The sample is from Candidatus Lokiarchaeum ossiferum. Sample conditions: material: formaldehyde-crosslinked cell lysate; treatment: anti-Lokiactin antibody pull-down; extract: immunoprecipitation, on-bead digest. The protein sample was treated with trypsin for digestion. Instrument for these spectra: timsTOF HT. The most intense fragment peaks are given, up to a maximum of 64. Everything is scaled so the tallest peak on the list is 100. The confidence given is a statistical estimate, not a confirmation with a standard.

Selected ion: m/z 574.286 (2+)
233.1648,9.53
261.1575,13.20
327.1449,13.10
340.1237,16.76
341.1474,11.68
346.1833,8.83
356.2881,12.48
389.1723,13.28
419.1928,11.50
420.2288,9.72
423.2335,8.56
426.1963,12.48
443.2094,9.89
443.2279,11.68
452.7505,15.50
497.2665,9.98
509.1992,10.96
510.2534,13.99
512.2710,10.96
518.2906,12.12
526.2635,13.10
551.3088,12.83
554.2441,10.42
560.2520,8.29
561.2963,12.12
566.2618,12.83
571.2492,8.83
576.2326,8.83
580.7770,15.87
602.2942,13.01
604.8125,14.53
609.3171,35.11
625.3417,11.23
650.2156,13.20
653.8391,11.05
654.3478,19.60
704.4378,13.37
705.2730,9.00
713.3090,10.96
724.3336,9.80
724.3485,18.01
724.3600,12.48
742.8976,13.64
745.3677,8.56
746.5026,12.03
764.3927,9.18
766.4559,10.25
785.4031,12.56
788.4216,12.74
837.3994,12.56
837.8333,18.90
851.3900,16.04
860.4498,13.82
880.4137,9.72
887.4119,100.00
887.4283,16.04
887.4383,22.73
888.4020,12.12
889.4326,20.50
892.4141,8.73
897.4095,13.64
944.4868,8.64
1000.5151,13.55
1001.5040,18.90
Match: FLYDVSEFK, 98%
Chemical formula: C56H78N10O16
Calculated mass: 1146.5597 Da
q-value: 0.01
Protein match: RmlD-like substrate binding domain-containing protein (NEF87_004321, A0ABY6HXE6)
Observed mass: 1146.557 Da
Residues the ladder does not order: F1-L2, S6-K9
Explained peaks: y4 = 510.2534, y5 = 609.3171, y6 = 724.3485, y7 = 887.4119, b2 = 261.1575, a2 = 233.1648